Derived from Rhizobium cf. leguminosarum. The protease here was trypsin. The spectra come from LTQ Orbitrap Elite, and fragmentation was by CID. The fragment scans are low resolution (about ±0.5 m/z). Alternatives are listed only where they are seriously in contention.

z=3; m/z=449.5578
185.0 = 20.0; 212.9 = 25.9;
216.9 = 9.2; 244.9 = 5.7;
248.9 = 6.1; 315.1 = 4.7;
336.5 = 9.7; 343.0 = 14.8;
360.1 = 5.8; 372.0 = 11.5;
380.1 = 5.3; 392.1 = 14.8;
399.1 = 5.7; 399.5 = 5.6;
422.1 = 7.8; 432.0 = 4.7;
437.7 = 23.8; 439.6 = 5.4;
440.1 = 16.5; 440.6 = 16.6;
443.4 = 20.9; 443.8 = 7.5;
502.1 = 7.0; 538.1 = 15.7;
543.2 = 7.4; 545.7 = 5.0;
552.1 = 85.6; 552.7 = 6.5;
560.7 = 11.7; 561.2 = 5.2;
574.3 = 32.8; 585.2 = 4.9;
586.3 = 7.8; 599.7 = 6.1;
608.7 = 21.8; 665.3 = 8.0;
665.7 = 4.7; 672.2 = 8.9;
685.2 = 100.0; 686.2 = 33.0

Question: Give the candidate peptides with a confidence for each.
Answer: QGASLFASWHSR [99%]

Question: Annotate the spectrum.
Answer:
399.1 y3
543.2 b10++
545.7 y9++
585.2 y4
586.3 b6-H2O
672.2 y5

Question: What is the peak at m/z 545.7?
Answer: The peak at m/z 545.7 belongs to y9++, i.e. the last 9 residues (SLFASWHSR), charge 2+.

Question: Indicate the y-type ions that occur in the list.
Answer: y3, y4, y5 and y9.

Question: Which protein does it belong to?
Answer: Galactose 1-dehydrogenase (A4A59_17940, A0A154IJ06, Rhizobium leguminosarum), residues 109 to 120 (shared; other genes: 18).